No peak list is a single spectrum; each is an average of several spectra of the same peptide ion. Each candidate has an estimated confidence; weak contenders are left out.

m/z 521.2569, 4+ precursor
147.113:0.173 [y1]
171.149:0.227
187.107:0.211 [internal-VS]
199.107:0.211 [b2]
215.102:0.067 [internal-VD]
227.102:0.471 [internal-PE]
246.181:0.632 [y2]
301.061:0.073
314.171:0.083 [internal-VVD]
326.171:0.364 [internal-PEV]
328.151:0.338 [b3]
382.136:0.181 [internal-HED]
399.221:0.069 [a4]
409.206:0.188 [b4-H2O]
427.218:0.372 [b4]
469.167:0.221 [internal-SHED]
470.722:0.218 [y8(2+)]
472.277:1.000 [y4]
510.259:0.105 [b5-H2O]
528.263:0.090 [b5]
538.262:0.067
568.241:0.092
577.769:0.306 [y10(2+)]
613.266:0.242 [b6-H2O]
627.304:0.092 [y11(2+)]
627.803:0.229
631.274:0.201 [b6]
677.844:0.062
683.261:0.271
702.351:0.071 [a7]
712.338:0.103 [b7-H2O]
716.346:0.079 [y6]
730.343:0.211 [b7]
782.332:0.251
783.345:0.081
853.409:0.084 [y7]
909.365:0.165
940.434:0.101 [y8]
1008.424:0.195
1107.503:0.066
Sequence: TPEVTCVVVDVSHEDPEVK [confident, 99%]
Modifications: none; Chemical formula: C89H144N22O33S; Calculated monoisotopic mass: 2080.9987 Da; Share of listed intensity explained: 78%; Bond coverage: 14 of 18; Order not shown by the fragments: T1-P2, D10-V11, E14-D15, P16-E17

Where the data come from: The method of fragmentation was HCD.